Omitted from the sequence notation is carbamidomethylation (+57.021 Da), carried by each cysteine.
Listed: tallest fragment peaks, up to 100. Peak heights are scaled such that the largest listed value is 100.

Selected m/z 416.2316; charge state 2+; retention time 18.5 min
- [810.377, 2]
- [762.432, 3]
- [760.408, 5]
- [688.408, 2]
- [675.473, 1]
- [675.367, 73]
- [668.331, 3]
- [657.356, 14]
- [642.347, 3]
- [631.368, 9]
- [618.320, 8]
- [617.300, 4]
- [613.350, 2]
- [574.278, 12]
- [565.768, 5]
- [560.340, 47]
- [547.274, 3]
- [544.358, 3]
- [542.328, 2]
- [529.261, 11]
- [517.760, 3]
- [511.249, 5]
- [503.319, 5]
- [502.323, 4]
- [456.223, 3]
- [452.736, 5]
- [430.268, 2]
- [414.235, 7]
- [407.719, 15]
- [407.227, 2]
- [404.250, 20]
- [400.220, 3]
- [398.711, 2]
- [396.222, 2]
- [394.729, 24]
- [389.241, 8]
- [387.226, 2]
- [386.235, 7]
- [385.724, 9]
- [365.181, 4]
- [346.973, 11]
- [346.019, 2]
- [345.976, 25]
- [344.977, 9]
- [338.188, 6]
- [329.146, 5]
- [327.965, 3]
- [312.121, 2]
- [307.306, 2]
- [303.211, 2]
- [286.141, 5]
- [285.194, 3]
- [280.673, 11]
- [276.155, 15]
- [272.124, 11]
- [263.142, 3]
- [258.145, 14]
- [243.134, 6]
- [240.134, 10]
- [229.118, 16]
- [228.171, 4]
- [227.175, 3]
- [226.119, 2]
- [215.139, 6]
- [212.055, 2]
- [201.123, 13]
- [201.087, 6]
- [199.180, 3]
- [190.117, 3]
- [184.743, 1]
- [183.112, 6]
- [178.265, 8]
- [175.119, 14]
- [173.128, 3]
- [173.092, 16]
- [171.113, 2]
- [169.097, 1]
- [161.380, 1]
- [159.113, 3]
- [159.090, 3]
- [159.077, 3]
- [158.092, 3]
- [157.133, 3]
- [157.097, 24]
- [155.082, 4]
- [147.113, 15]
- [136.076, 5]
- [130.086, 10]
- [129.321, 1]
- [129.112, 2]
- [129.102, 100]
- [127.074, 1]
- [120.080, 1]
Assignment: [Carbamyl]-LDGVKEK
Match probability: 90%
Elemental formula: C35H62N10O13
Calculated monoisotopic mass: 830.4498 Da
Error: -1.4 ppm
Cleavages seen: 6 of 6
From protein: Albumin (Alb, P07724)
Residues: 206-212
Neutral mass: 830.449 Da
Residues the ladder does not order: none
Fragment assignments:
m/z 129.102: a1
m/z 130.086: y1-NH3
m/z 147.113: y1
m/z 157.097: b1
m/z 228.171: internal-VK
m/z 258.145: y2-H2O
m/z 272.124: b2
m/z 276.155: y2
m/z 280.673: y5++
m/z 285.194: internal-GVK
m/z 329.146: b3
m/z 338.188: y6++
m/z 386.235: y3-H2O
m/z 387.226: y3-NH3
m/z 400.220: internal-DGVK
m/z 404.250: y3
m/z 407.227: prec-H2O++
m/z 407.719: prec-NH3++
m/z 414.235: internal-GVKE
m/z 503.319: y4
m/z 542.328: y5-H2O
m/z 560.340: y5
m/z 657.356: y6-H2O
m/z 668.331: b6-NH3
m/z 675.367: y6

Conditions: Sample origin: Mus musculus. The study profiles the protein composition of 80S monosomes purified from nine adult mouse tissues to look for tissue-specific ribosome heterogeneity. It also profiles testes at 1, 2, 3 and 4 weeks after birth to follow ribosome composition during testis development. The sample: material: testis; time: adult; extract: 80S ribosome (monosome) proteins. Proteolysis: trypsin. MS instrument: Orbitrap Fusion Lumos | fragmentation: HCD.